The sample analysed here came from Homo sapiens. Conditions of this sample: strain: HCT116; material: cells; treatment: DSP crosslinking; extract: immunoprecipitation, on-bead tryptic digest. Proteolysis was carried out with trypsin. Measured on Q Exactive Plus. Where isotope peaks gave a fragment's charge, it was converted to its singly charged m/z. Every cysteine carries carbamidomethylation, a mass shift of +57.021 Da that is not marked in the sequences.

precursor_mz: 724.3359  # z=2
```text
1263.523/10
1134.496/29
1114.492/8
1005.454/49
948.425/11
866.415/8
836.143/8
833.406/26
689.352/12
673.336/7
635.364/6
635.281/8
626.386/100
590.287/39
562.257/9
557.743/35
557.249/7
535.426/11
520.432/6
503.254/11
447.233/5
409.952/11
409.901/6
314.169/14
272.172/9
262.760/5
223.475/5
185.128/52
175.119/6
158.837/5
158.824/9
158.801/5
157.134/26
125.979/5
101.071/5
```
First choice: ALEEGDGSVSGSSPR (99%)
Mods: none
Formula: C57H94N18O26
Calculated monoisotopic mass: 1446.6587 Da
Explained intensity: 52%
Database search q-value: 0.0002
Protein match: Formin-binding protein 4 (FNBP4, Q8N3X1)
Protein positions: 420-434
Organism: Homo sapiens
Order not fixed by the main ion series: A1-L2, G7-S8, G11-S13
What each peak is:
```text
1263.523/10 [y13]
1134.496/29 [y12]
1114.492/8 [?]
1005.454/49 [y11]
948.425/11 [y10]
866.415/8 [?]
836.143/8 [?]
833.406/26 [y9]
689.352/12 [y7]
673.336/7 [?]
635.364/6 [?]
635.281/8 [?]
626.386/100 [?]
590.287/39 [y6]
562.257/9 [?]
557.743/35 [?]
557.249/7 [?]
535.426/11 [?]
520.432/6 [?]
503.254/11 [y5]
447.233/5 [?]
409.952/11 [?]
409.901/6 [?]
314.169/14 [b3]
272.172/9 [y2]
262.760/5 [?]
223.475/5 [?]
185.128/52 [b2]
175.119/6 [y1]
158.837/5 [?]
158.824/9 [?]
158.801/5 [?]
157.134/26 [a2]
125.979/5 [?]
101.071/5 [?]
```